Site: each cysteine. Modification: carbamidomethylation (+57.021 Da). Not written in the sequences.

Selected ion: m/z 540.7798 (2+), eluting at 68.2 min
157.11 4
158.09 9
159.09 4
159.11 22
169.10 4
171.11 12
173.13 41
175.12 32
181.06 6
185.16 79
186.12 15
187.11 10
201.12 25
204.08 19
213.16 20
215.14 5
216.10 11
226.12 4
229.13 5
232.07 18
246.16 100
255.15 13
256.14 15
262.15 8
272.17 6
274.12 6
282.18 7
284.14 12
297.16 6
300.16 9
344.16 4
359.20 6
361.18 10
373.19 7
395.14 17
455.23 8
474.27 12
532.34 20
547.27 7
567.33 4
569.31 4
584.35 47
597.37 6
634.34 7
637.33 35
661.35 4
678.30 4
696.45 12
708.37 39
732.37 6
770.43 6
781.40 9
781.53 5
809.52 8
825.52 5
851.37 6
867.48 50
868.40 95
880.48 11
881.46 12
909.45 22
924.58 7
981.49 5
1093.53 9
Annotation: 175.12 -> y1 +R, 246.16 -> y2 +A, 361.18 -> y3 +D, 474.27 -> y4 +L, 637.33 -> y5 +Y, 708.37 -> y6 +A, 868.40 -> y7 +C, 981.49 -> y8 +I, 213.16 -> b2 +VI, 373.19 -> b3 +C, 157.11 -> y1-18, 158.09 -> y1-17, 229.13 -> y2-17, 344.16 -> y3-17, 851.37 -> y7-17, 185.16 -> a2, 204.08 -> CA-28 internal, 232.07 -> CA internal, 274.12 -> IC internal, 300.16 -> LDA internal, 395.14 -> CAY internal
Peptide call: VICAYLDAR
Reliability: firm
Mods: only the fixed ones
Formula: C47H77N13O14S
Precursor error: +1.6 ppm
Intensity explained: 51%
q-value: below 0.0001
Protein's organism: Ruegeria pomeroyi
Precursor neutral mass: 1079.545 Da
Order not fixed by the main ion series: none
Likely also present: RVEIVVIPR [z=2] - 272.17 -> y2, 597.37 -> b5, 809.52 -> b7, 825.52 -> y7, 924.58 -> y8

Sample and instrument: Organisms in this study: Alteromonas macleodii and Ruegeria pomeroyi DSS-3. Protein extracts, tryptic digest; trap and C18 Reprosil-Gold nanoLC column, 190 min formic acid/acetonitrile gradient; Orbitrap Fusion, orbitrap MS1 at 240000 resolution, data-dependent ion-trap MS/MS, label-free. Conditions of this sample: strain: DSS-3; material: cells; medium: glucose + acetate. Proteins were proteolysed with trypsin. Mass spectrometer used: Orbitrap Fusion.